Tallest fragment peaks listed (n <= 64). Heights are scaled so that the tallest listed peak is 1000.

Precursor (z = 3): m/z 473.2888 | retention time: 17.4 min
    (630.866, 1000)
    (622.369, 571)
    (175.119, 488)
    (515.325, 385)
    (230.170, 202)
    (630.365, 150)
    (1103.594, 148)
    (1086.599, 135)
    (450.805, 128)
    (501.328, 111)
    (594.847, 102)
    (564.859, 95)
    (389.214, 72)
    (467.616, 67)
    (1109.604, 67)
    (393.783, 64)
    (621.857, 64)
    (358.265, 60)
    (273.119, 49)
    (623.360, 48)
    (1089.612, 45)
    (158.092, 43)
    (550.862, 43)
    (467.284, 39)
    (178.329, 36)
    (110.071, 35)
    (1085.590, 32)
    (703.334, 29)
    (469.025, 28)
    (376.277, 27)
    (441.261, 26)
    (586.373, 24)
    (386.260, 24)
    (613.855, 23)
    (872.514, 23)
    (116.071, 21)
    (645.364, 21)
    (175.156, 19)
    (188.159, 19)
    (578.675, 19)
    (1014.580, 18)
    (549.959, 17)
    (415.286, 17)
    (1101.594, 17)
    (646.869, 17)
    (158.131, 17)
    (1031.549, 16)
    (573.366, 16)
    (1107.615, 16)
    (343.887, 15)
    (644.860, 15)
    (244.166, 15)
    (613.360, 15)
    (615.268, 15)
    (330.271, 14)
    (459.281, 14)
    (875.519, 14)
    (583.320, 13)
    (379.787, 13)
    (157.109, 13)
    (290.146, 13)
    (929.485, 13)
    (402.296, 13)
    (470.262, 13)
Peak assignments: 175.119 y1 | 290.146 y2 | 389.214 y3 | 703.334 y6 | 358.265 b1 | 393.783 b3^2 | 450.805 b4^2 | 515.325 b5^2 | 564.859 b6^2 | 622.369 b7^2 | 157.109 y1-H2O | 158.092 y1-NH3 | 273.119 y2-NH3 | 615.268 y5-NH3 | 613.855 b7-NH3^2 | 330.271 a1 | 467.284 precursor-H2O^3 | 467.616 precursor-NH3^3 | 230.170 cleaved tag
Plausible peptides: {"(tmt)-KK(tmt)ANEVDR": 0.85, "another sequence or form": 0.15}
Mods: a TMT 6/10/11-plex tag on the N-terminus and a TMT 6/10/11-plex tag on K2 | Chemical formula: C55[13C]8H110N16[15N]2O18 | Precursor mass error: -0.6 ppm | Bonds covered: 7 of 7 | Measured neutral mass: 1416.845 Da | Residues the ladder does not order: none

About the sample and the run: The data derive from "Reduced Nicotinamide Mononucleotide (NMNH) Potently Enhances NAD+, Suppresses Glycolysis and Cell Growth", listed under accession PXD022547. The sample derives from Homo sapiens. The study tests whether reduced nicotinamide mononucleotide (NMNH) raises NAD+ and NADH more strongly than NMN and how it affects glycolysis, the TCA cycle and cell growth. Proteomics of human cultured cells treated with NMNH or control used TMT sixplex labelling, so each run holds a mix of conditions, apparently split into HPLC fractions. Sample conditions: material: cultured cells. The proteins were cleaved with trypsin. Spectra were recorded on Orbitrap Fusion Lumos using HCD fragmentation.